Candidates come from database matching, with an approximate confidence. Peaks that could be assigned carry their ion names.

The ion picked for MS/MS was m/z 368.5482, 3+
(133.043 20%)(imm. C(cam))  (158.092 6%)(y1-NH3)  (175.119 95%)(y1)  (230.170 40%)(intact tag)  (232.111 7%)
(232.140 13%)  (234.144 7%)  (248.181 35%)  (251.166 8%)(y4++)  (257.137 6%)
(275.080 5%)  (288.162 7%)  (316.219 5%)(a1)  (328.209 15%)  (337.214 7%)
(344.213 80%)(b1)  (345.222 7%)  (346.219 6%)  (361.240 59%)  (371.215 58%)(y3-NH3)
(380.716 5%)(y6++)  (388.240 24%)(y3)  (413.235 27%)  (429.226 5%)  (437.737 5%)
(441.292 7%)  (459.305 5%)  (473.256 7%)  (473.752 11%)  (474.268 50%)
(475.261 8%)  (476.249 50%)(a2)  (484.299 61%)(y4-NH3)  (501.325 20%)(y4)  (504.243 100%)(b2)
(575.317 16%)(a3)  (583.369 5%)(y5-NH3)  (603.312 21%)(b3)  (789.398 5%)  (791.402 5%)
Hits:
* [+229.1629]-NC[+57.0215]VIGRR (confident)
Formula: C42[13C]4H83N16[15N]O12S | Share of listed intensity explained: 67% | Bonds covered: 5 of 6 | Taxon: Homo sapiens

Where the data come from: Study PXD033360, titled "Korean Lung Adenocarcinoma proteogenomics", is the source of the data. organism=Homo sapiens. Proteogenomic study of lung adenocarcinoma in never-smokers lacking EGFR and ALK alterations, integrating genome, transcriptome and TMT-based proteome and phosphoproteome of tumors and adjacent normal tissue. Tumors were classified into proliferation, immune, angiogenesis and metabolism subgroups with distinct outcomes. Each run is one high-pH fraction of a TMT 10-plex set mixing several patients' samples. Experimental condition: material: lung tissue; clinical group: never-smoker lung adenocarcinoma without EGFR or ALK alteration; extract: tryptic peptides, high-pH reversed-phase fraction, global proteome; fraction: 21. Protease used: trypsin. For these measurements the instrument was Q Exactive and fragmentation was done by HCD.